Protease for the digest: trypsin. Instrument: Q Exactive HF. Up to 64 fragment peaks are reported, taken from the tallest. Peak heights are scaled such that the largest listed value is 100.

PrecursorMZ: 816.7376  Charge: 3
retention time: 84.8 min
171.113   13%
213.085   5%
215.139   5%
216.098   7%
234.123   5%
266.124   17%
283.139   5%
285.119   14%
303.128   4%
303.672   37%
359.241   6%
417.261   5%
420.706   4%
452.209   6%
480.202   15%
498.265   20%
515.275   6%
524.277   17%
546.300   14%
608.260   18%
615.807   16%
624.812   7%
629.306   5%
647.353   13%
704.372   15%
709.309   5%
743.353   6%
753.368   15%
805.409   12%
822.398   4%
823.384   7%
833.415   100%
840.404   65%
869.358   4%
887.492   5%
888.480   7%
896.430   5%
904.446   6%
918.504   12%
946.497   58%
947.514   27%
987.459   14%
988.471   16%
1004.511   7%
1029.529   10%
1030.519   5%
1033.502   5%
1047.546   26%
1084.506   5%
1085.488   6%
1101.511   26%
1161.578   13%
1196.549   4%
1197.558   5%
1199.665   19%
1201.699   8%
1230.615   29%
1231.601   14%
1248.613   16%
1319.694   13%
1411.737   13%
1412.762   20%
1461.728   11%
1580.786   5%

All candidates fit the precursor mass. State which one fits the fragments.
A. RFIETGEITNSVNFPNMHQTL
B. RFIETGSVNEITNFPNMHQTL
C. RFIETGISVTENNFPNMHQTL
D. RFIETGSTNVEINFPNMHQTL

A, peptide RFIETGEITNSVNFPNMHQTL. For the b and y ions, the match counts are 19 for A, 13 for B, 12 for C and 12 for D.

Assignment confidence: high, 99%
Interpreted peaks:
ion	m/z
y2-H2O	215.139
int TN	216.098
int HQ	266.124
int TNS-H2O	285.119
int TNS	303.128
b3	417.261
y7²⁺	420.706
int PNMH	480.202
y4	498.265
b9-H2O²⁺	515.275
b9²⁺	524.277
b4	546.300
int PNMHQ	608.260
b11-H2O²⁺	615.807
b11²⁺	624.812
y5	629.306
b5	647.353
b6	704.372
int PNMHQT	709.309
y6	743.353
y7-H2O	822.398
y7-NH3	823.384
b7	833.415
y7	840.404
a8	918.504
b8	946.497
y8	987.459
y8 iso1	988.471
b9-H2O	1029.529
b9-NH3	1030.519
b9	1047.546
y9	1101.511
b10	1161.578
b11-H2O	1230.615
b11-NH3	1231.601
b11	1248.613
b13	1461.728